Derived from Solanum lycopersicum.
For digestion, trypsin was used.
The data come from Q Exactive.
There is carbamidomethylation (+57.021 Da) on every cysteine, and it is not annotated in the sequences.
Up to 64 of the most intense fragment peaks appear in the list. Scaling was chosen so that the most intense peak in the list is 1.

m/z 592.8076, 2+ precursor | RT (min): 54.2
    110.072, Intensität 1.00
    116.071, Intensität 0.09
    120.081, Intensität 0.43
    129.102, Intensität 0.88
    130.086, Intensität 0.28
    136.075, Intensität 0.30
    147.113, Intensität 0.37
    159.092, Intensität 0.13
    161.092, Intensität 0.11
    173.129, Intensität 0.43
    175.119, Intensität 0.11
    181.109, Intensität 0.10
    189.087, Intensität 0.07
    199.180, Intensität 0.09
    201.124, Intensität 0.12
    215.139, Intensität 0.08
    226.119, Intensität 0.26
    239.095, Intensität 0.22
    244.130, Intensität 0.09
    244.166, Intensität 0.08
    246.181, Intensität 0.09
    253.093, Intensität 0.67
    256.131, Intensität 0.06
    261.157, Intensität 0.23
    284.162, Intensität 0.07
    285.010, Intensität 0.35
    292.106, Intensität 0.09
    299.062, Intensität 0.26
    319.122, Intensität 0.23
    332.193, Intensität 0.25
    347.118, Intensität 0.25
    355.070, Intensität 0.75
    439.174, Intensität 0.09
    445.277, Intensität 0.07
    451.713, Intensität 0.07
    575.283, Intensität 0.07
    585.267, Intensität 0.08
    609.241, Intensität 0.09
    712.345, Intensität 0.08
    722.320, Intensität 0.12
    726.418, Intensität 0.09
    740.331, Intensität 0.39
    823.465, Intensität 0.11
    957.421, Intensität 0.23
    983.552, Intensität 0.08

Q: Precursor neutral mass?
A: Computed: 1183.601 Da. Method: (m/z − 1.00728) × 2.

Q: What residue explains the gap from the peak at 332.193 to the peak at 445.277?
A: Observed difference: 113.084. Matching residue: leucine or isoleucine (L/I). Residue mass: 113.084.

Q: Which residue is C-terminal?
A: K, lysine.

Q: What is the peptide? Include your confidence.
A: HDWSTLIANK
Estimated probability: 99%

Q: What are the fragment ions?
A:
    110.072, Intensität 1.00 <imm H>
    116.071, Intensität 0.09 <none>
    120.081, Intensität 0.43 <none>
    129.102, Intensität 0.88 <y1-H2O>
    130.086, Intensität 0.28 <y1-NH3>
    136.075, Intensität 0.30 <none>
    147.113, Intensität 0.37 <y1>
    159.092, Intensität 0.13 <imm W>
    161.092, Intensität 0.11 <none>
    173.129, Intensität 0.43 <none>
    175.119, Intensität 0.11 <none>
    181.109, Intensität 0.10 <none>
    189.087, Intensität 0.07 <none>
    199.180, Intensität 0.09 <none>
    201.124, Intensität 0.12 <none>
    215.139, Intensität 0.08 <none>
    226.119, Intensität 0.26 <none>
    239.095, Intensität 0.22 <none>
    244.130, Intensität 0.09 <y2-NH3>
    244.166, Intensität 0.08 <none>
    246.181, Intensität 0.09 <none>
    253.093, Intensität 0.67 <b2>
    256.131, Intensität 0.06 <none>
    261.157, Intensität 0.23 <y2>
    284.162, Intensität 0.07 <none>
    285.010, Intensität 0.35 <none>
    292.106, Intensität 0.09 <none>
    299.062, Intensität 0.26 <none>
    319.122, Intensität 0.23 <none>
    332.193, Intensität 0.25 <y3>
    347.118, Intensität 0.25 <none>
    355.070, Intensität 0.75 <none>
    439.174, Intensität 0.09 <b3>
    445.277, Intensität 0.07 <y4>
    451.713, Intensität 0.07 <none>
    575.283, Intensität 0.07 <none>
    585.267, Intensität 0.08 <none>
    609.241, Intensität 0.09 <b5-H2O>
    712.345, Intensität 0.08 <a6>
    722.320, Intensität 0.12 <b6-H2O>
    726.418, Intensität 0.09 <none>
    740.331, Intensität 0.39 <b6>
    823.465, Intensität 0.11 <none>
    957.421, Intensität 0.23 <none>
    983.552, Intensität 0.08 <none>

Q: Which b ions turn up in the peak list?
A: b2, b3 and b6.

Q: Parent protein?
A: Glutathione reductase (GR, A0A3Q7J0B1), residues 164 to 173 (shared; other genes: 1).

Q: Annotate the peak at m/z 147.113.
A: Ion y1 is the peak at m/z 147.113: the last residue (K), charge 1+.